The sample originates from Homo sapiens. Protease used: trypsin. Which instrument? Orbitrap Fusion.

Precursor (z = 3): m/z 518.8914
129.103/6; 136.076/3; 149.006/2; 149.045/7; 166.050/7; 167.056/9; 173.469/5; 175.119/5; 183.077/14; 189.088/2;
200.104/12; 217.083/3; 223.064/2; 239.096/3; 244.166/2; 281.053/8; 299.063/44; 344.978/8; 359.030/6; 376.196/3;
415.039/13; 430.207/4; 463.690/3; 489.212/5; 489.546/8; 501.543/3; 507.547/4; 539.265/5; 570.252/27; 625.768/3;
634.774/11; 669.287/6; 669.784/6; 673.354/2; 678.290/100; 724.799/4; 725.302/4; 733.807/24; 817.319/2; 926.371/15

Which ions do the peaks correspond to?
y1 = 175.119; y3 = 376.196; y4 = 539.265; y7 = 926.371; y7++ = 463.690; y9++ = 570.252; y10++ = 634.774; y11++ = 678.290; b2 = 200.104; y10-H2O++ = 625.768; y11-H2O++ = 669.287; y12-NH3++ = 733.807; b2-NH3 = 183.077; SE-CO internal = 189.088; SE internal = 217.083; SEGR internal = 430.207; Y immonium = 136.076; y11-H2O++ iso1 = 669.784

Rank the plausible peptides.
AQSEGRPC(+58.01)EYNSR (prob. 0.99)

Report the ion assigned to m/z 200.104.
Ion: b2. m/z: 200.104. Corresponds to the first 2 residues (AQ), charge 1+.